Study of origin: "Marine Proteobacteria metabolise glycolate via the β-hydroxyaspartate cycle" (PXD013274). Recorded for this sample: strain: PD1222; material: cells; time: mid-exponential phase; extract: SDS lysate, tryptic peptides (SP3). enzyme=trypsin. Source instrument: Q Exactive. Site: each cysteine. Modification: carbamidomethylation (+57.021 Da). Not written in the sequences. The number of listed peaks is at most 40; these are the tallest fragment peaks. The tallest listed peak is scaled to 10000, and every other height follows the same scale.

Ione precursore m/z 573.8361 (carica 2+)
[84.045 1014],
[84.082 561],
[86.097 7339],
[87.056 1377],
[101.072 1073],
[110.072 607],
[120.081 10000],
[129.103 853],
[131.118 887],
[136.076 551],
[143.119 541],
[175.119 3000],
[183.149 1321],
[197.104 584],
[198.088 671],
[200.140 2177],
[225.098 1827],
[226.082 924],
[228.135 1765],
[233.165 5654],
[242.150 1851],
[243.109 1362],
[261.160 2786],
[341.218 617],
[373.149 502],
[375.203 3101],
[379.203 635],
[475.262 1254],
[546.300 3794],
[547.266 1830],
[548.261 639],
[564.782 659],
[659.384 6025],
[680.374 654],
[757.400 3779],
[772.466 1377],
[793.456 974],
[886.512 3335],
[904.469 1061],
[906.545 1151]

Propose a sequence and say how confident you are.
FLNILATAQR
Confidence: 99%

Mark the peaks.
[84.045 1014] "imm Q-NH3",
[84.082 561] "n/a",
[86.097 7339] "imm L/I",
[87.056 1377] "imm N",
[101.072 1073] "imm Q",
[110.072 607] "n/a",
[120.081 10000] "imm F",
[129.103 853] "n/a",
[131.118 887] "n/a",
[136.076 551] "n/a",
[143.119 541] "n/a",
[175.119 3000] "y1",
[183.149 1321] "n/a",
[197.104 584] "n/a",
[198.088 671] "n/a",
[200.140 2177] "int LN-CO",
[225.098 1827] "n/a",
[226.082 924] "n/a",
[228.135 1765] "int LN",
[233.165 5654] "a2",
[242.150 1851] "n/a",
[243.109 1362] "n/a",
[261.160 2786] "b2",
[341.218 617] "int LNI",
[373.149 502] "n/a",
[375.203 3101] "b3",
[379.203 635] "n/a",
[475.262 1254] "y4",
[546.300 3794] "y5",
[547.266 1830] "n/a",
[548.261 639] "n/a",
[564.782 659] "n/a",
[659.384 6025] "y6",
[680.374 654] "n/a",
[757.400 3779] "n/a",
[772.466 1377] "y7",
[793.456 974] "n/a",
[886.512 3335] "y8",
[904.469 1061] "n/a",
[906.545 1151] "n/a"

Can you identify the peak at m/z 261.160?
The ion at m/z 261.160 is b2, corresponding to the first 2 residues (FL), charge 1+.

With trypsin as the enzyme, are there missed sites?
No.

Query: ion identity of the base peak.
The identity of the m/z 120.081 peak is imm F: the immonium ion of phenylalanine.